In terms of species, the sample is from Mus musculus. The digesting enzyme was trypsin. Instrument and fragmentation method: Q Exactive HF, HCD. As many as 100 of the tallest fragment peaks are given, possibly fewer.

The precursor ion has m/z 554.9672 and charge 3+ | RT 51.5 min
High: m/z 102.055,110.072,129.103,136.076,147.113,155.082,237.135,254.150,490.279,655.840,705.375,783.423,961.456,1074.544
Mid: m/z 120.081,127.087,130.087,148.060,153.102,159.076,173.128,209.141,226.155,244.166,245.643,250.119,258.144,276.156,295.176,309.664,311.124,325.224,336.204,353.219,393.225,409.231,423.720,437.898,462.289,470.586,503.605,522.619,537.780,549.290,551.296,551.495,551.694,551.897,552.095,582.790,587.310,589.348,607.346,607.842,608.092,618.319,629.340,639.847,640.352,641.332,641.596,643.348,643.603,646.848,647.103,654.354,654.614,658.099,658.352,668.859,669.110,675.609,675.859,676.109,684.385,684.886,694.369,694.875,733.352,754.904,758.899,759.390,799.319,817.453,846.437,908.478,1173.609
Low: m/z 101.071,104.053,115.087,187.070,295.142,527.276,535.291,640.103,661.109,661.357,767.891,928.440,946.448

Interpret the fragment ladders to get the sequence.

Precursor m/z 554.9672, charge 3+, neutral mass 1661.880 Da.

y ladder from the C-terminus, baseline water + proton = 19.018:
y1 147.113: +128.095 = K
y2 276.156: +129.043 = E
y ion 618.319: +342.163 = maybe R + W; order not shown
y ion 733.352: +115.033 = D
y ion 846.437: +113.085 = L/I
y ion 961.456: +115.019 = D
y ion 1074.544: +113.088 = L/I
y ion 1173.609: +99.065 = V
Interval from the last y ion to the full peptide (MH+): 489.28 = an unresolved gap

b series (read from the N-terminus; start 1.007, a proton):
b2 155.082: +154.075 = maybe G + P; order not shown
b3 254.150: +99.068 = V
b4 353.219: +99.069 = V
b5 490.279: +137.060 = H
b6 589.348: +99.069 = V
b8 817.453: +228.105 = maybe D + L/I, or E + V, or M + P, or N + N; order not shown

These singly charged ions give only part of the sequence: <154.075>VVHVLDLD<342.163>EK. I and L are not distinguished.

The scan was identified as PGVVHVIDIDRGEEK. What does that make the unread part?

154.075: PG, 154.074 by calculation
342.163: RGE, 342.165 by calculation
Calculated mass 1661.874 Da; observed 1661.880 Da.

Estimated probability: 99%
Ion assignments: 102.055 [imm(E)], 110.072 [imm(H)], 127.087 [a2], 129.103 [y1-H2O], 130.087 [y1-NH3], 147.113 [y1], 155.082 [b2], 159.076 [internal GE-CO], 187.070 [internal GE], 209.141 [internal VH-CO], 226.155 [a3], 237.135 [internal VH], 245.643 [b5^2], 254.150 [b3], 258.144 [y2-H2O], 276.156 [y2], 295.176 [b6^2], 309.664 [y5^2], 325.224 [a4], 336.204 [internal VVH], 353.219 [b4], 393.225 [internal GVVH], 409.231 [b8^2], 423.720 [y7^2], 470.586 [y12^3], 490.279 [b5], 503.605 [y13^3], 537.780 [y9^2], 549.290 [prec-NH3^3], 587.310 [y10^2], 589.348 [b6], 618.319 [y5], 655.840 [y11^2], 694.369 [b13^2], 694.875 [b13^2 13C], 705.375 [y12^2], 733.352 [y6], 754.904 [y13^2], 758.899 [b14^2], 783.423 [y14^2], 817.453 [b8], 846.437 [y7], 961.456 [y8], 1074.544 [y9], 1173.609 [y10]